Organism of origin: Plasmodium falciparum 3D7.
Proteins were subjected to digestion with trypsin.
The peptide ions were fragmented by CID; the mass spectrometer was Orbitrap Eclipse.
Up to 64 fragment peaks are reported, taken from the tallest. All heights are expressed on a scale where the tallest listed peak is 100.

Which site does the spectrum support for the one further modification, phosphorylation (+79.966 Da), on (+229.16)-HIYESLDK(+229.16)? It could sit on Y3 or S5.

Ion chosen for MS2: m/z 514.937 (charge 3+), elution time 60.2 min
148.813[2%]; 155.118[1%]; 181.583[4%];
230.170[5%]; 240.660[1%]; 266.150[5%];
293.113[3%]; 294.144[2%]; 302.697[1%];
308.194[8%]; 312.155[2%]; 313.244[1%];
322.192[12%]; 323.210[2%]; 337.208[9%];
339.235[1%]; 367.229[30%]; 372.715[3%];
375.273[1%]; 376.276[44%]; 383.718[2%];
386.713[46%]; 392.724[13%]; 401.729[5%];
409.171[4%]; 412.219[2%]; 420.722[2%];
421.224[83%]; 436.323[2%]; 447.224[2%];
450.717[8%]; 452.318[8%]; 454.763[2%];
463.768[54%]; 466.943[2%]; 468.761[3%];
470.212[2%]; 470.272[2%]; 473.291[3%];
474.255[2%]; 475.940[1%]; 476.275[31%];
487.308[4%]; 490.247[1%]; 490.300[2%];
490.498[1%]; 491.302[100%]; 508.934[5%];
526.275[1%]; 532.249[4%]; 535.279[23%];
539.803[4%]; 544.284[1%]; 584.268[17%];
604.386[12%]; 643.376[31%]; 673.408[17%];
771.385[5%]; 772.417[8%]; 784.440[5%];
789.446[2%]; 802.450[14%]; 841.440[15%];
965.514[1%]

Answer: S5 ((+229.16)-HIYES(+79.97)LDK(+229.16)). There is a fit between b3 2+ at 322.192, b4 2+ at 386.713 and b3 at 643.376 and S5, and none between b3 2+ at 322.192, b4 2+ at 386.713 and b3 at 643.376 and Y3.

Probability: 99%
Interpreted peaks: 230.170 whole tag, 240.660 b2 2+, 293.113 YE internal, 302.697 y3 2+, 322.192 b3 2+, 337.208 y4-H3PO4 2+, 339.235 a1, 367.229 b1, 376.276 y1, 386.713 b4 2+, 401.729 y5-H3PO4 2+, 421.224 b5-H3PO4 2+, 450.717 y5 2+, 452.318 a2, 470.212 b5 2+, 473.291 y2-H2O, 491.302 y2, 508.934 parent-H2O 3+, 532.249 y6 2+, 535.279 b7-H3PO4 2+, 539.803 y7-H3PO4 2+, 584.268 b7 2+, 604.386 y3, 643.376 b3, 673.408 y4-H3PO4, 771.385 y4, 772.417 b4, 802.450 y5-H3PO4, 841.440 b5-H3PO4, 965.514 y6-H3PO4